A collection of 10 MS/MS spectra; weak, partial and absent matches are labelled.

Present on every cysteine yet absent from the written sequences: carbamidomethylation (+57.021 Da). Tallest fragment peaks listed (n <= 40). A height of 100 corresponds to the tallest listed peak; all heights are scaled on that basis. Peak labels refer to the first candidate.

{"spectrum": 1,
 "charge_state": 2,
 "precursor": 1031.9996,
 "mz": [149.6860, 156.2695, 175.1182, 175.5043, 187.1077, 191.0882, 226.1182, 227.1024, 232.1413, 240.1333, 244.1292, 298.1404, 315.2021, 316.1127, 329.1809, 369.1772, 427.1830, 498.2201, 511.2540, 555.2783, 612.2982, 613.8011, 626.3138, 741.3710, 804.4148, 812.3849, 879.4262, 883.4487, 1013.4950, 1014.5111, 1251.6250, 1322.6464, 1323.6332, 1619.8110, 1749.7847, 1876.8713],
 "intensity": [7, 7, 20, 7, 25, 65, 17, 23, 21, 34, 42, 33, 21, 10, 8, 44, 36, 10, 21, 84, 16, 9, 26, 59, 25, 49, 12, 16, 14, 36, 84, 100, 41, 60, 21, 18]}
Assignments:
- y2, 187.1077
- y3, 315.2021
- y7, 741.3710
- y9, 883.4487
- y13, 1251.6250
- y13++, 626.3138
- y17, 1619.8110
- b3, 316.1127
- b6, 612.2982
- b8, 812.3849
- b14, 1322.6464
- b19, 1876.8713
- b4-NH3, 427.1830
- int(PE), 227.1024
- int(APA), 240.1333
- int(DK), 244.1292
- int(PAE), 298.1404
- int(AEK), 329.1809
- int(PAEA), 369.1772
- int(PAAEAA), 511.2540
- int(PEAEK), 555.2783
Putative IDs:
  AEDKPAEAPAAEAAPEAEKPA	0.90
Elemental formula: C88H139N23O34; Intensity explained: 72%; Stretches of unproven order: A1-D3, P5-A6, E7-A8, P9-E12, P15-E18, P20-A21

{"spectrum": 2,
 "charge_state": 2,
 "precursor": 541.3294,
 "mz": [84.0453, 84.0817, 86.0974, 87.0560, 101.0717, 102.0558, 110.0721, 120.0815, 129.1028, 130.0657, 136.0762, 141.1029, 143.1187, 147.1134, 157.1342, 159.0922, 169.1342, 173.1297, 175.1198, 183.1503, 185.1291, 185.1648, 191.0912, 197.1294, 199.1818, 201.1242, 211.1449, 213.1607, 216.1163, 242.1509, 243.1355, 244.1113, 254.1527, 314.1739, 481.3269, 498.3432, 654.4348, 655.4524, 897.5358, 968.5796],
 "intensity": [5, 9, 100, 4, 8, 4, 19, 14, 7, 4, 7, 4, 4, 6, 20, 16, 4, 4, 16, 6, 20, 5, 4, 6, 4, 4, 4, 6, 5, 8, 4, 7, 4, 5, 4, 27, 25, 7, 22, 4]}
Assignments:
- y1, 175.1198
- y4, 498.3432
- y6, 654.4348
- y8, 897.5358
- y9, 968.5796
- b2, 185.1291
- b3, 242.1509
- a2, 157.1342
- int(VP-CO), 169.1342
- int(PL-CO), 183.1503
- int(VP), 197.1294
- int(PL), 211.1449
- int(GW-CO), 216.1163
- int(GW), 244.1113
- int(GVP), 254.1527
- immonium L/I, 86.0974
- immonium W, 159.0922
Putative IDs:
  LAGWGVPLLR	0.99
Elemental formula: C52H84N14O11; Intensity explained: 67%; Stretches of unproven order: G5-V6, P7-L9

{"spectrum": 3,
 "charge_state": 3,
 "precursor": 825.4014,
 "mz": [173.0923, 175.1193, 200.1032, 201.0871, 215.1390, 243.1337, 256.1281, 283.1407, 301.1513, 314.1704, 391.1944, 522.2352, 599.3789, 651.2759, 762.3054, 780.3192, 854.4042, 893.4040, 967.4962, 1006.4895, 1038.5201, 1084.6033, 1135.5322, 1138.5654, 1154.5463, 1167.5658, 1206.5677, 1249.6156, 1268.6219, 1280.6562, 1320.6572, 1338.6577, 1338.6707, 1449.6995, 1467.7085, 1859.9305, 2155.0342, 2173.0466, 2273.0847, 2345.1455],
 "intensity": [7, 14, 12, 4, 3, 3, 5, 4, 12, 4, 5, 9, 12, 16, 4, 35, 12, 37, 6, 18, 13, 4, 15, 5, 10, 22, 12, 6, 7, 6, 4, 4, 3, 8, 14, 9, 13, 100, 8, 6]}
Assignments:
- y1, 175.1193
- y3, 391.1944
- y4, 522.2352
- y5, 651.2759
- y6, 780.3192
- y7, 893.4040
- y8, 1006.4895
- y9, 1135.5322
- y10, 1206.5677
- y16, 1859.9305
- y19, 2173.0466
- y21, 2345.1455
- b3, 200.1032
- b4, 301.1513
- b12, 1154.5463
- b14, 1338.6707
- b15, 1467.7085
- y6-H2O, 762.3054
- y19-H2O, 2155.0342
- b4-H2O, 283.1407
- b13-H2O, 1249.6156
- b14-H2O, 1320.6572
- b15-H2O, 1449.6995
- int(AT), 173.0923
- int(AE), 201.0871
- int(EL-CO), 215.1390
- int(EL), 243.1337
- int(PAS), 256.1281
- int(ELA), 314.1704
Putative IDs:
  GAATPTDRPASELAELIEEMTDR as its M+1 isotope	0.99
Elemental formula: C102H169N29O40S; Intensity explained: 80%; Stretches of unproven order: G1-A2, P5-D7, R8-E12, T21-D22

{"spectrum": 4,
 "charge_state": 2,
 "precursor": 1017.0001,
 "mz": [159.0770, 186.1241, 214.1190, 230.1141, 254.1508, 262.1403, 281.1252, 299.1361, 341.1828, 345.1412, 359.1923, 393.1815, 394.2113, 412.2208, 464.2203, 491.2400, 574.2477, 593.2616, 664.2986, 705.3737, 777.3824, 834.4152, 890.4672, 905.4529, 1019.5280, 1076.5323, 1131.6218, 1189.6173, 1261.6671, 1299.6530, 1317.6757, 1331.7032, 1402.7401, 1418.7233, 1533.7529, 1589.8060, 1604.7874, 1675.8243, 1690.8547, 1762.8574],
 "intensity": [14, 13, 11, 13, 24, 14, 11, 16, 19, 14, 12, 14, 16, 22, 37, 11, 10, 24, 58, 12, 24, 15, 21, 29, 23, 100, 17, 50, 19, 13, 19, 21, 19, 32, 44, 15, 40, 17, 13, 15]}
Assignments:
- y4, 491.2400
- y6, 705.3737
- y7, 834.4152
- y8, 905.4529
- y10, 1131.6218
- y12, 1331.7032
- y13, 1402.7401
- b2, 214.1190
- a2, 186.1241
Putative IDs:
  NVETGEAAELLAELTGMQR as its M+1 isotope	0.90
Elemental formula: C84H142N24O32S; Intensity explained: 16%; Stretches of unproven order: N1-V2, E3-E6, A8-E9, L14-T15, G16-R19

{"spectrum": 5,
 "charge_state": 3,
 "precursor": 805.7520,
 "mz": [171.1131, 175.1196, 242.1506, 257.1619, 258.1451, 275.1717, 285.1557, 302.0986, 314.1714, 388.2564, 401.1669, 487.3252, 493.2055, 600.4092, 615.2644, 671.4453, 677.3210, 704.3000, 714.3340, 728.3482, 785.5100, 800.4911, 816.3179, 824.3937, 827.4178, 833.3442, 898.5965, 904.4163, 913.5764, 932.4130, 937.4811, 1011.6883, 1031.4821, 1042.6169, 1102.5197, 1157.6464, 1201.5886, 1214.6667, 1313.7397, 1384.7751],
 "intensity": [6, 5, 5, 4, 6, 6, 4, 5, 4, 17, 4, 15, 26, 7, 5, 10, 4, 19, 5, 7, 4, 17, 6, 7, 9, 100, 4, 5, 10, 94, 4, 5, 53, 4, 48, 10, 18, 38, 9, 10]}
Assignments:
- y2, 275.1717
- y3, 388.2564
- y4, 487.3252
- y5, 600.4092
- y6, 671.4453
- y7, 800.4911
- y8, 913.5764
- y9, 1042.6169
- y10, 1157.6464
- y11, 1214.6667
- y12, 1313.7397
- y13, 1384.7751
- b4, 493.2055
- b6, 704.3000
- b7, 833.3442
- b8, 932.4130
- b9, 1031.4821
- b10, 1102.5197
- b11, 1201.5886
- y2-H2O, 257.1619
- y2-NH3, 258.1451
- b7-NH3, 816.3179
- a8, 904.4163
- int(VA), 171.1131
- int(LQ), 242.1506
- int(GDE), 302.0986
- int(IEA), 314.1714
- int(VGDE), 401.1669
Putative IDs:
  [+26.0157]-HDVDPNEVVAVGDEIEALVLQK	0.85
Intensity explained: 90%; Stretches of unproven order: H1-D4, P5-N6, Q21-K22

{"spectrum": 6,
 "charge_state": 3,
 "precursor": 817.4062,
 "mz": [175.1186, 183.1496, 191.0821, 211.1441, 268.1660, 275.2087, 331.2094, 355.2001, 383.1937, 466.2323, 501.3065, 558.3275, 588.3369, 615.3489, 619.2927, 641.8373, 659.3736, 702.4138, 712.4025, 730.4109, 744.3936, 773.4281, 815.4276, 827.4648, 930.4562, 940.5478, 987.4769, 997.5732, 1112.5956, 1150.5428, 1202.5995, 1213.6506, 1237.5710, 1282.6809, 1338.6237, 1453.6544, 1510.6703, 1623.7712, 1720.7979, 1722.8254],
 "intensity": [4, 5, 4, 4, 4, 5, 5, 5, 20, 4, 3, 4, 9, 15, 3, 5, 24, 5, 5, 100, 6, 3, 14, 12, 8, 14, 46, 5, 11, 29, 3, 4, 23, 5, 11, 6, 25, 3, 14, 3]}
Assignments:
- y2, 275.2087
- y4, 501.3065
- y5, 558.3275
- y6, 615.3489
- y7, 744.3936
- y8, 815.4276
- y9, 930.4562
- y10, 987.4769
- y11, 1150.5428
- y12, 1237.5710
- y12++, 619.2927
- y13, 1338.6237
- y14, 1453.6544
- y15, 1510.6703
- y16, 1623.7712
- y17, 1720.7979
- b6, 588.3369
- b7, 659.3736
- b8, 730.4109
- b9, 827.4648
- b10, 940.5478
- b11, 997.5732
- b12, 1112.5956
- b13, 1213.6506
- b8-H2O, 712.4025
- b14-H2O, 1282.6809
- b14-H2O++, 641.8373
- a8, 702.4138
- int(PL-CO), 183.1496
- int(PL), 211.1441
- int(PLG), 268.1660
- int(PEK), 355.2001
- int(PLGD), 383.1937
Putative IDs:
  K[+14.0157]ATTTAAAPLGDTSYGDAEGGPEKK	0.80

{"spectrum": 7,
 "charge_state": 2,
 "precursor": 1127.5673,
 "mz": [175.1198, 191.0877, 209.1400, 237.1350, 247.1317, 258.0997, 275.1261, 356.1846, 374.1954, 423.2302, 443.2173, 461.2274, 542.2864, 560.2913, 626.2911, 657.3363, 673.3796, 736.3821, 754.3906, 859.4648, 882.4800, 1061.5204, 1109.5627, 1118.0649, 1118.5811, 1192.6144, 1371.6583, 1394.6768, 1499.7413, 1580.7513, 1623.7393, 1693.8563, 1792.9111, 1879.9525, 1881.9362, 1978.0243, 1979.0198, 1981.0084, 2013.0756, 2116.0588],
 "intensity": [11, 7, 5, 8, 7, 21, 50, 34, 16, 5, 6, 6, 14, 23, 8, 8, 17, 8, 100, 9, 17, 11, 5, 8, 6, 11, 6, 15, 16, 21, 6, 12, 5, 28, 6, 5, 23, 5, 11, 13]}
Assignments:
- y3, 423.2302
- y5, 657.3363
- y6, 754.3906
- y7, 882.4800
- y9, 1192.6144
- y11, 1394.6768
- y12, 1580.7513
- y14, 1792.9111
- y15, 1879.9525
- y16, 1979.0198
- y17, 2116.0588
- b2, 275.1261
- b3, 374.1954
- b4, 461.2274
- b5, 560.2913
- b6, 673.3796
- b7, 859.4648
- b9, 1061.5204
- b11, 1371.6583
- b12, 1499.7413
- b14, 1693.8563
- y6-H2O, 736.3821
- b3-H2O, 356.1846
- b4-H2O, 443.2173
- b5-H2O, 542.2864
- a2, 247.1317
- precursor-H2O++, 1118.0649
- int(HV-CO), 209.1400
- int(HV), 237.1350
Putative IDs:
  HHVSVLWSDYFKPPHFEK as its M+1 isotope	0.99
Elemental formula: C109H149N27O26; Intensity explained: 85%; Stretches of unproven order: S8-D9, Y10-F11, F16-K18

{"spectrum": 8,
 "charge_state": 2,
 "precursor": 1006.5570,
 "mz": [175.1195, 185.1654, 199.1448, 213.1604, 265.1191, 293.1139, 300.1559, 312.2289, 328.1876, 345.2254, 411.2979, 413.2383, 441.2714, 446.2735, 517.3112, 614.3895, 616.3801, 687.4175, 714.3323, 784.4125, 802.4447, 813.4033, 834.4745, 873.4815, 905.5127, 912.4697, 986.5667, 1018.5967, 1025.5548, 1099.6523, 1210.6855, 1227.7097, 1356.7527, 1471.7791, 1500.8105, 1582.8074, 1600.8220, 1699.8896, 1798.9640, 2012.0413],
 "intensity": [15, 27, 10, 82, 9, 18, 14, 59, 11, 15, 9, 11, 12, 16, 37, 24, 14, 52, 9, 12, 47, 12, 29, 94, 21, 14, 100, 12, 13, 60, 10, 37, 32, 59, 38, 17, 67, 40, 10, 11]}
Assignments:
- y1, 175.1195
- y3, 345.2254
- y4, 446.2735
- y5, 517.3112
- y6, 616.3801
- y7, 687.4175
- y8, 802.4447
- y9, 873.4815
- y10, 986.5667
- y11, 1099.6523
- y12, 1227.7097
- y13, 1356.7527
- y14, 1471.7791
- y15, 1600.8220
- y16, 1699.8896
- y17, 1798.9640
- b2, 213.1604
- b3, 312.2289
- b4, 411.2979
- b7, 784.4125
- b8, 912.4697
- b9, 1025.5548
- y12-NH3, 1210.6855
- y15-H2O, 1582.8074
- a2, 185.1654
- int(VV), 199.1448
- int(LAD), 300.1559
- int(VVE), 328.1876
- int(LLAD), 413.2383
- int(LVVE), 441.2714
Putative IDs:
  VLVVEDEQLLADAVATGLR as its M+1 isotope	0.99
Elemental formula: C88H151N23O30; Intensity explained: 84%; Stretches of unproven order: V1-L2, G17-L18

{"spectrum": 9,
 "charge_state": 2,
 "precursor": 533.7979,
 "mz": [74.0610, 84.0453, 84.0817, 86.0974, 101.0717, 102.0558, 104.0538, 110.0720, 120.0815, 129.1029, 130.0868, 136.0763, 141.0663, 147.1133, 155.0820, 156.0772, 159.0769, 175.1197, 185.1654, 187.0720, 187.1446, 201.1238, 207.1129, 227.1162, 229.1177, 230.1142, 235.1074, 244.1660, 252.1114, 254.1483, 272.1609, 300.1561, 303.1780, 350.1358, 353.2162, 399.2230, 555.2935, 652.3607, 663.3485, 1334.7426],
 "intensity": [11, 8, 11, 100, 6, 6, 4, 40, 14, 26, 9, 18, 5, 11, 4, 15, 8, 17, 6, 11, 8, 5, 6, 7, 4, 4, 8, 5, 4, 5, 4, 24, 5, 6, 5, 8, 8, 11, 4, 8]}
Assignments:
- y1, 156.0772
- y2, 227.1162
- y6, 555.2935
- b2, 187.0720
- b3, 300.1561
- b4, 399.2230
- a2, 159.0769
- a3, 272.1609
- int(SL), 201.1238
- int(DL), 229.1177
- immonium L/I, 86.0974
- immonium H, 110.0720
Putative IDs:
  ADLVIGSLAAH	0.99
Elemental formula: C47H79N13O15; Intensity explained: 50%; Stretches of unproven order: A1-D2, G6-A9

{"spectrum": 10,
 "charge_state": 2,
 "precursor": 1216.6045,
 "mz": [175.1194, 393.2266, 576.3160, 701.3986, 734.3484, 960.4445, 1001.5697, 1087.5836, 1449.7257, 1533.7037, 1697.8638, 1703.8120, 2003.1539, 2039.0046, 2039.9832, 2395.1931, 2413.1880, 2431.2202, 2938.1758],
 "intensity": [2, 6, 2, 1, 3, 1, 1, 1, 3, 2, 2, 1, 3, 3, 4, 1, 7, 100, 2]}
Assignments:
- y1, 175.1194
- y3, 393.2266
- y6, 734.3484
- y8, 960.4445
- b17, 1697.8638
- b20, 2039.0046
- precursor, 2431.2202
Putative IDs:
  VVGGSSAVNSCIALRPEPEDFAR as its M+1 isotope	0.60

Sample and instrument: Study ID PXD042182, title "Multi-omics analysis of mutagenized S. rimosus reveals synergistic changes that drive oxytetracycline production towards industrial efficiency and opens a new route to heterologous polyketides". Sampled organism(s): Streptomyces rimosus subsp. rimosus. Protein digestion was performed with trypsin. Instrument = Q Exactive HF. These are deconvoluted peaks, so an ion of higher charge, the precursor included, can appear at its 1+ m/z.